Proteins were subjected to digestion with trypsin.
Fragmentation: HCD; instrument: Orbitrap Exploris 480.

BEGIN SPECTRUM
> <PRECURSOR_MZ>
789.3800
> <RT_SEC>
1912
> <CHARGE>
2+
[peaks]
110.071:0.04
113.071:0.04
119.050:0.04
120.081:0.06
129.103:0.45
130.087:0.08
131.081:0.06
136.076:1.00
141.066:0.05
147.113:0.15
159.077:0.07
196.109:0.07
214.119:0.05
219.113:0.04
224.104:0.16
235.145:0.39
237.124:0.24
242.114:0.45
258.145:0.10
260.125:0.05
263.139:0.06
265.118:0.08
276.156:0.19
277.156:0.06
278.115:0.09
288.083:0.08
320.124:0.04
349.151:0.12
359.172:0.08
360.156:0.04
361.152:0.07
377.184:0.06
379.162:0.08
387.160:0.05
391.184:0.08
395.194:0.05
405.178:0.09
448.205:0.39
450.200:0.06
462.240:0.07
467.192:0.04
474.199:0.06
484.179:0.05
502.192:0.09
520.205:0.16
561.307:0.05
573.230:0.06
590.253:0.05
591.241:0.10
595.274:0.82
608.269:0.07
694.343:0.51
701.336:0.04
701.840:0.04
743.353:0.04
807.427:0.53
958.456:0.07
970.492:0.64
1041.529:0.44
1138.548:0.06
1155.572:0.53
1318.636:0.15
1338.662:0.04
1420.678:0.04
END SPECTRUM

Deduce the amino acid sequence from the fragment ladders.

Precursor neutral mass is 1576.745 Da (m/z 789.3800, charge state 2+).

y ladder, read from the C-terminal end, beginning with water plus a proton (19.018):
y1 147.113: +128.095 = K
y2 276.156: +129.043 = E
y3 391.184: +115.028 = D
y4 448.205: +57.021 = G
y5 595.274: +147.069 = F
y6 694.343: +99.069 = V
y7 807.427: +113.084 = L/I
y8 970.492: +163.065 = Y
y9 1041.529: +71.037 = A
y10 1155.572: +114.043 = N
y11 1318.636: +163.064 = Y
Last y -> MH+ (whole peptide): 259.12 = a gap that may be C + R, or K + M, or M + Q (this step gives no order)

b ladder, starting at 1.007 for a proton, read from the N-terminus:
b2 159.077: +158.070 = a gap that may be A + S, or G + T (this step gives no order)
b3 260.125: +101.048 = T
b? 608.269: +348.144 = a gap, not read here

Together the steps give [gap 158.070]TYNAYLVFGDEK, with each open stretch written as its mass. Any L could be I.

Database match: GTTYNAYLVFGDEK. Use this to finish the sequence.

158.070: GT, 158.069 by calculation
Peptide mass: 1576.741 Da (calculated).

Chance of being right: 99%
Matched peaks: 120.081 [imm F], 129.103 [y1-H2O], 130.087 [y1-NH3], 131.081 [a2], 136.076 [imm Y], 141.066 [b2-H2O], 147.113 [y1], 159.077 [b2], 237.124 [internal TY-CO], 242.114 [b3-H2O], 258.145 [y2-H2O], 260.125 [b3], 265.118 [internal TY], 276.156 [y2], 277.156 [internal YL], 278.115 [internal YN], 320.124 [internal FGD], 349.151 [internal YNA], 361.152 [internal TYN-H2O], 379.162 [internal TYN], 391.184 [y3], 405.178 [b4-H2O], 448.205 [y4], 450.200 [internal TYNA], 520.205 [b5-NH3], 590.253 [b6-H2O], 591.241 [b6-NH3], 595.274 [y5], 608.269 [b6], 694.343 [y6], 701.336 [y12-H2O++], 701.840 [y12-H2O++ M+1], 807.427 [y7], 970.492 [y8], 1041.529 [y9], 1138.548 [y10-NH3], 1155.572 [y10], 1318.636 [y11]